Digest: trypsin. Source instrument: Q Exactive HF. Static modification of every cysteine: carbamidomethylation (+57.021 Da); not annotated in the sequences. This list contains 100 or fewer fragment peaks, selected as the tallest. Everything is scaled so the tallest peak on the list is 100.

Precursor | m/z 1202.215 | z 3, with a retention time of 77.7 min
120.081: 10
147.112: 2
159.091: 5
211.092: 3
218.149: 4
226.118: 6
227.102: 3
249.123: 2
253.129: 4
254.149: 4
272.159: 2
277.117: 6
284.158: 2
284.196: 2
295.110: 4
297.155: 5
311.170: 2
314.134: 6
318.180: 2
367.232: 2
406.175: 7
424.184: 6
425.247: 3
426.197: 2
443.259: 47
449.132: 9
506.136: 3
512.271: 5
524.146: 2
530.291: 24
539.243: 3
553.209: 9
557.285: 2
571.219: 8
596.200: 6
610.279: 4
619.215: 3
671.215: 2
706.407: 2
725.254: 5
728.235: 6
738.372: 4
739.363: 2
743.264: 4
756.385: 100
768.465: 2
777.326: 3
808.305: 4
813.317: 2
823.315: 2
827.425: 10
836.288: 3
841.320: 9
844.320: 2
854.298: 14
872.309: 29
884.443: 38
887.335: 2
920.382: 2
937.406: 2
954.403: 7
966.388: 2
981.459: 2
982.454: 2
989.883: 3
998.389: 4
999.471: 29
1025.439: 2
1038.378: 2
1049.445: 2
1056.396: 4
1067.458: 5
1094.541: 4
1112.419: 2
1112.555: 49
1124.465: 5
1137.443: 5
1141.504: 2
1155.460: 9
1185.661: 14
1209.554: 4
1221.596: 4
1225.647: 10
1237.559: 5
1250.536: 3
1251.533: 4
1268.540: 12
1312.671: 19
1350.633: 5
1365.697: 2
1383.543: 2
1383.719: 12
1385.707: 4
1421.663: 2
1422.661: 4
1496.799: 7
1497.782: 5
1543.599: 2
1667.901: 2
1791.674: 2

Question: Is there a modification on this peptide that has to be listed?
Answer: Yes, record oxidation on M4 and oxidation on M15.

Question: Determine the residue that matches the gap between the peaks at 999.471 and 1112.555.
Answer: The distance between the peaks is 113.084, which fits the residue mass of leucine or isoleucine (L/I), 113.084.

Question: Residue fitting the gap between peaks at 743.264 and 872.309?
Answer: The separation is 129.045, consistent with glutamate (E) at residue mass 129.043.

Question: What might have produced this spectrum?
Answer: EFFM[Oxidation]DGEPSVIDCTM[Oxidation]FGLLASIIDGAPESPQAK
Conf.: good

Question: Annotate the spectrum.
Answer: y1 (147.11), y2 (218.15), y4 (443.26), y5 (530.29), y7 (756.39), y8 (827.43), y9 (884.44), y10 (999.47), y11 (1112.56), y12 (1225.65), y13 (1312.67), y14 (1383.72), y15 (1496.80), b2 (277.12), b3 (424.18), b4 (571.22), b6 (743.26), b7 (872.31), b9 (1056.40), b10 (1155.46), b11 (1268.54), b13 (1543.60), b15 (1791.67), y4-H2O (425.25), y7-H2O (738.37), y7-NH3 (739.36), y10-H2O (981.46), y10-NH3 (982.45), y11-H2O (1094.54), y14-H2O (1365.70), b3-H2O (406.18), b4-H2O (553.21), b6-H2O (725.25), b7-H2O (854.30), b9-H2O (1038.38), b10-H2O (1137.44), b11-H2O (1250.54), a2 (249.12), a7 (844.32), internal PQ (226.12), internal EP (227.10), internal LAS-H2O (254.15), internal LAS (272.16), internal PSV (284.16), internal GLL (284.20), internal FM[Oxidation] (295.11), internal PQA (297.16), internal EPS (314.13), internal FGL (318.18), internal M[Oxidation]DGE (449.13), internal PSVID (512.27), internal DCTM[Oxidation] (524.15), internal PESPQ (539.24), internal PESPQA (610.28), immonium F (120.08), b11-H2O isotope (1251.53)

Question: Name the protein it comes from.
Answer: Failed axon connections homolog (LOC116292858, A0A6P8HM51, Actinia tenebrosa), residues 239 to 271.

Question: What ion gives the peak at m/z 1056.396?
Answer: mz=1056.396; ion=b9; description=the first 9 residues (EFFMDGEPS), charge 1+

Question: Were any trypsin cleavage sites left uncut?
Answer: No, none.

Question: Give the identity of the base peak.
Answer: m/z 756.385: y7, the last 7 residues (PESPQAK), charge 1+.